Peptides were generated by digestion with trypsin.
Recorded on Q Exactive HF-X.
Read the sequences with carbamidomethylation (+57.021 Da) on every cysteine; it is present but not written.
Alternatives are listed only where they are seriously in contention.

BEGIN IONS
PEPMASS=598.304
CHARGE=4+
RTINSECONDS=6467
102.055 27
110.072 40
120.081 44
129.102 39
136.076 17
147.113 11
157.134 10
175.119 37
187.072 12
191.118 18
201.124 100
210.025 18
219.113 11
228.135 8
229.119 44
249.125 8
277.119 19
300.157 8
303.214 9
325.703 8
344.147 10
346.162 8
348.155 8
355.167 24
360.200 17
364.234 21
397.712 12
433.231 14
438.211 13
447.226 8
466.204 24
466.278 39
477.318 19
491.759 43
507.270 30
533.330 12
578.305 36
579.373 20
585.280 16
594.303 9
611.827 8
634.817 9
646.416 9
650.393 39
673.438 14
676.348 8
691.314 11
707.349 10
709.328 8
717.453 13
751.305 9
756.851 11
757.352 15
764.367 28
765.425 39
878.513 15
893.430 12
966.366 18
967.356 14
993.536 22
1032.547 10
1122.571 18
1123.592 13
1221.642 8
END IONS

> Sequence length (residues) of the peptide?
Residue count: 21.

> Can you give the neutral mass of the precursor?
The neutral mass is 2389.187 Da, from (m/z − 1.00728) × 4.

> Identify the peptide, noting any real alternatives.
HGDGVKDIAFEVEDLDAIYKR
Confidence: secure

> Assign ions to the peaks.
102.055 = immonium E; 110.072 = immonium H; 120.081 = immonium F; 136.076 = immonium Y; 175.119 = y(1); 300.157 = int DIA; 303.214 = y(2); 325.703 = y(5)^2; 344.147 = int VED; 346.162 = b(7)-H2O^2; 348.155 = int AFE; 355.167 = b(7)^2; 438.211 = a(5); 447.226 = b(9)^2; 466.204 = b(5); 466.278 = y(3); 585.280 = b(11)^2; 594.303 = b(6); 634.817 = b(12)^2; 650.393 = y(5); 691.314 = b(7)-H2O; 709.328 = b(7); 756.851 = b(14)^2; 757.352 = b(14)^2 M+1; 765.425 = y(6); 878.513 = y(7); 993.536 = y(8); 1032.547 = y(18)-NH3^2; 1122.571 = y(9); 1221.642 = y(10)

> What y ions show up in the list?
y1, y2, y3, y5, y6, y7, y8, y9 and y10.